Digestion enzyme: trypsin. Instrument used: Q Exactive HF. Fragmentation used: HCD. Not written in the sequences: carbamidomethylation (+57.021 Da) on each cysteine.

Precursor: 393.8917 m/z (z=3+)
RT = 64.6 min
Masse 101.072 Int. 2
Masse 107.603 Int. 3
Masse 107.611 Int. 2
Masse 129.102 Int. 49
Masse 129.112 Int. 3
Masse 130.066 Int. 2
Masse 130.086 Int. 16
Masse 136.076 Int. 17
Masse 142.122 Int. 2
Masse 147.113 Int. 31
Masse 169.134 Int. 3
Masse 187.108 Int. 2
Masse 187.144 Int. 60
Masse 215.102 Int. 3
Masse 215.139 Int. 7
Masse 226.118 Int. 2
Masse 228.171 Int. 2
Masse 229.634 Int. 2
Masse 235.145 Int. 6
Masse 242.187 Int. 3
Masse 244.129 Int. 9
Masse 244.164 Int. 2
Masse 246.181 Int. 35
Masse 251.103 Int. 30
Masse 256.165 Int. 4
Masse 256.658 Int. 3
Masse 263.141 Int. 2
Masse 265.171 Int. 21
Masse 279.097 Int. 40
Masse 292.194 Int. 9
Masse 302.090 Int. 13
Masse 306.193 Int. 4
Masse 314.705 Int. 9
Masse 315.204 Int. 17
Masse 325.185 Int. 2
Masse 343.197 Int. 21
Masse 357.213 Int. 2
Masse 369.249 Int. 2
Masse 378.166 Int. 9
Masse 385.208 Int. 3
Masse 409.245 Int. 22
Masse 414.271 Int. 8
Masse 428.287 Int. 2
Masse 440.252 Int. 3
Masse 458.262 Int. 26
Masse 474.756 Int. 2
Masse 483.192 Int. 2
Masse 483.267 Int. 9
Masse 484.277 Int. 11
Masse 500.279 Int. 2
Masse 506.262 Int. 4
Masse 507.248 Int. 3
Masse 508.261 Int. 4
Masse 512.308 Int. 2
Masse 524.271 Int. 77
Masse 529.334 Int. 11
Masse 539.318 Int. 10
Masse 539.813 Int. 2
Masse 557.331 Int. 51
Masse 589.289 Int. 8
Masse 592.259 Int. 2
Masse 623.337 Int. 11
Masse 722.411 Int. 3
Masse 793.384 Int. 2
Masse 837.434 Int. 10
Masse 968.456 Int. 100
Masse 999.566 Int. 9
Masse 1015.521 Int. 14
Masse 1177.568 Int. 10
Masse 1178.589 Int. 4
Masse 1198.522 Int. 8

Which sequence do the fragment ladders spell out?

Precursor m/z 393.8917 at 3+ works out to 1178.653 Da neutral mass.

y series from the C-terminal end, starting value H2O + H+ (19.018):
y1 147.113: +128.095 = K
y2 246.181: +99.068 = V
y3 409.245: +163.064 = Y
y4 524.271: +115.026 = D
y5 623.337: +99.066 = V
y6 722.411: +99.074 = V
y7 837.434: +115.023 = D
Going from the last y ion to the whole peptide (MH+): 342.23 = an unread stretch

In the b series, reading runs from the N-terminus and begins at a proton (1.007):
b2 215.139: +214.132 = a gap (could be L/I + T, in either order)
b4 458.262: +243.123 = a gap (could be D + K, or R + S, in either order)
b5 557.331: +99.069 = V

b 215.139 plus y 837.434 differs from the neutral mass plus two protons by 128.09 = K

That gives [gap 214.132]KDVVDYVK; these steps do not settle the rest.

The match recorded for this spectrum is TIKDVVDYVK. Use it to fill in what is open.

The gap of 214.132 is TI, calculated 214.132.
The peptide's calculated mass is 1178.655 Da.

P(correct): 99%
Assignments:
524.271 y4+
187.144 a2+
557.331 b5+
129.102 y1-H2O+
279.097 int(DY)
246.181 y2+
147.113 y1+
251.103 int(DY-CO)
458.262 b4+
409.245 y3+
343.197 int(KDV)
136.076 imm Y
130.086 y1-NH3+
623.337 y5+
529.334 a5+
837.434 y7+
539.318 b5-H2O+
483.267 y8++
244.129 int(KD)
378.166 int(VDY)
215.139 b2+
235.145 int(YV-CO)
506.262 y4-H2O+
507.248 y4-NH3+
440.252 b4-H2O+
722.411 y6+
242.187 int(IK)
215.102 int(DV)
474.756 y8-NH3++
229.634 b4++
228.171 y2-H2O+
263.141 int(YV)
357.213 int(IKD)
187.108 int(DV-CO)
539.813 y9++